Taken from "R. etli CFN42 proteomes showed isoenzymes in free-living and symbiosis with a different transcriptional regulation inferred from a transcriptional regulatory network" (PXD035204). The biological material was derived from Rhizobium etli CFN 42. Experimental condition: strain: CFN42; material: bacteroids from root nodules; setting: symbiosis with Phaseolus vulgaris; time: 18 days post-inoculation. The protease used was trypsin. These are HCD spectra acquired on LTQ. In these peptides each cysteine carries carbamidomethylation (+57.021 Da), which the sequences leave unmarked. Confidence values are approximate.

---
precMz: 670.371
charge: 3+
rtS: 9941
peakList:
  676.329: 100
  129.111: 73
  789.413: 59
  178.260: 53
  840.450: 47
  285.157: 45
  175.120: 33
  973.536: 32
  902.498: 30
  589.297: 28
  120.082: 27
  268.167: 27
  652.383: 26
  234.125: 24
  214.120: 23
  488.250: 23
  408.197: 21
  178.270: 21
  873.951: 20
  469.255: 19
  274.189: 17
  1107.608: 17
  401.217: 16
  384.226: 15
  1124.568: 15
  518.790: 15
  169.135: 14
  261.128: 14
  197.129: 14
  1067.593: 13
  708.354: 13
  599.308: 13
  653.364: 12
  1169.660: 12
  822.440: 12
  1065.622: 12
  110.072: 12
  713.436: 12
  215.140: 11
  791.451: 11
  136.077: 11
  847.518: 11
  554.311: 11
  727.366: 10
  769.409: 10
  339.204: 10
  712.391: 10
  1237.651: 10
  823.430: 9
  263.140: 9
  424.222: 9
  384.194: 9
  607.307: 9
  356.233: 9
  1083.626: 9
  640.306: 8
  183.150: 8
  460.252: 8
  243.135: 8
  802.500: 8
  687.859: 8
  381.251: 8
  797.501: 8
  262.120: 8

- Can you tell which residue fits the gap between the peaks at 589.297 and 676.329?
  Gap of 87.032 observed, consistent with residue mass 87.032 for serine (S).

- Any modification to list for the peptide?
  Modifications to report: none.

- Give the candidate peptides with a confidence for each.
  QVEELIGAPVALLSTSPER - 99%

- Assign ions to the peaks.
  - 175.12: y1
- 268.17: int(APV)
- 339.20: int(IGAP)
- 381.25: int(PVAL)
- 384.19: y3-NH3
- 401.22: y3
- 488.25: y4
- 589.30: y5
- 599.31: b5
- 676.33: y6
- 712.39: b6
- 769.41: b7
- 789.41: y7
- 822.44: b8-H2O
- 823.43: b8-NH3
- 840.45: b8
- 902.50: y8
- 973.54: y9
- 1107.61: b11
- 1169.66: y11

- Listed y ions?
  y1, y3, y4, y5, y6, y7, y8, y9 and y11.

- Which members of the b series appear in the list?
  b5, b6, b7, b8 and b11.